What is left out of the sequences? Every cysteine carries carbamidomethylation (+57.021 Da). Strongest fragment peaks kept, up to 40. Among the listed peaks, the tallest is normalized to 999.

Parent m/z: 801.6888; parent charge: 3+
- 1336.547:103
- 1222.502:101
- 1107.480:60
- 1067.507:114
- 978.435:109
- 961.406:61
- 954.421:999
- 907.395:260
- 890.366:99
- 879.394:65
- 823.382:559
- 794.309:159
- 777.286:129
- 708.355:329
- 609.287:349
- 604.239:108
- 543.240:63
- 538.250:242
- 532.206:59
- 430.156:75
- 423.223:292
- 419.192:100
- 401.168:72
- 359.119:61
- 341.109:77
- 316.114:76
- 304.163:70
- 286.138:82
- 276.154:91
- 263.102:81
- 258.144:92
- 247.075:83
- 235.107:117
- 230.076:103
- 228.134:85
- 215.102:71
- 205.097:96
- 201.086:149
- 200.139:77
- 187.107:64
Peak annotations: internal VD-CO 187.107; internal NI-CO 200.139; internal AE 201.086; b2 205.097; internal VD 215.102; internal NI 228.134; internal DN 230.076; internal DF-CO 235.107; internal MD 247.075; y2-H2O 258.144; internal DF 263.102; y2 276.154; internal DVA 286.138; b3 304.163; internal AED 316.114; internal EDN-H2O 341.109; internal EDN 359.119; internal DVAD 401.168; b4 419.192; y3 423.223; internal AEDN 430.156; y4 538.250; y5 609.287; y6 708.355; b7-NH3 777.286; b7 794.309; y7 823.382; b8-NH3 890.366; b8 907.395; y8 954.421; b9-NH3 961.406; b9 978.435; y9 1067.507; b10 1107.480; b11 1222.502; b12 1336.547
Shortlist: {"FGVDCTNIAEDNIMDVADFEK": "confident, 99%"}
Mods: only the fixed ones; Molecular formula: C102H155N25O38S2; Error: +1.6 ppm; Intensity explained: 95%; Bonds covered: 16 of 20; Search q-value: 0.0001; Order taken from the database: F1-G2, C5-N7, E20-K21

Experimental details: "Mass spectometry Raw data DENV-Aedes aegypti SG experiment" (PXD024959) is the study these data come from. Organisms in this study: Aedes aegypti and Dengue virus. DENV2 virions grown in C6/36 cells, sucrose-gradient purified, incubated 1 h at 30 °C with or without salivary gland extract, re-purified, heat inactivated, precipitated, trypsin digested; LC-MS/MS on Orbitrap; Mascot/Scaffold search. Digestion enzyme: trypsin.